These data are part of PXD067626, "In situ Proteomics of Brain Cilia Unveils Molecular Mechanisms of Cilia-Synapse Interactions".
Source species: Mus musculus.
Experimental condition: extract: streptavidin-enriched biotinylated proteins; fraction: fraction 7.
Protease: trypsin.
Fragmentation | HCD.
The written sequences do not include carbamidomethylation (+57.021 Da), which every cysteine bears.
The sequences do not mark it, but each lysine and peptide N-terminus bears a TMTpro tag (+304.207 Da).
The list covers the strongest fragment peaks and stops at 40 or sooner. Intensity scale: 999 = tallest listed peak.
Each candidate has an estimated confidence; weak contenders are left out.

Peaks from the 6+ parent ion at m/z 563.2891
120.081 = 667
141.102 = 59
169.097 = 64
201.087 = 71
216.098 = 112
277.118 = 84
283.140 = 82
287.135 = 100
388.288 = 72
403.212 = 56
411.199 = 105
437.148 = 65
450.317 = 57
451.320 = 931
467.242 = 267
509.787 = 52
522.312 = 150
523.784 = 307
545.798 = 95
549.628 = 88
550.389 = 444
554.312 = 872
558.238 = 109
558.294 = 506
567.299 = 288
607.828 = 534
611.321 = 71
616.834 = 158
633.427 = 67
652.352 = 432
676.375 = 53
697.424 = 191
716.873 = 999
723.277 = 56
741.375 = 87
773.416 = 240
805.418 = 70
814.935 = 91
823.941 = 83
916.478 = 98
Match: AYHEQLSVAEITNACFEPANQM[Oxidation]VK
Confidence: confident
Monoisotopic mass: 3373.6932 Da
Mass error: -0.7 ppm
Share of listed intensity explained: 95%
Neutral mass: 3373.691 Da
Residues the ladder does not order: A1-H3, N13-A14, C15-E17, P18-Q21
Peak assignments:
451.320 → y1 +K
550.389 → y2 +V
697.424 → y3 +M[Oxidation]
554.312 → y7^2
676.375 → b3 +AYH
805.418 → b4 +E
403.212 → b4^2
467.242 → b5^2 +Q
523.784 → b6^2 +L
567.299 → b7^2 +S
616.834 → b8^2 +V
652.352 → b9^2 +A
716.873 → b10^2 +E
773.416 → b11^2 +I
823.941 → b12^2 +T
916.478 → b14^2 +NA
633.427 → y3-CH4SO
522.312 → y7-CH4SO^2
545.798 → y7-NH3^2
558.294 → b7-H2O^2
607.828 → b8-H2O^2
814.935 → b12-H2O^2
141.102 → internal PA-CO
169.097 → internal PA
201.087 → internal AE
216.098 → internal TN
277.118 → internal FE
283.140 → internal PAN
287.135 → internal TNA
411.199 → internal PANQ
437.148 → internal CFE
558.238 → internal PANQM[Oxidation]
120.081 → immonium F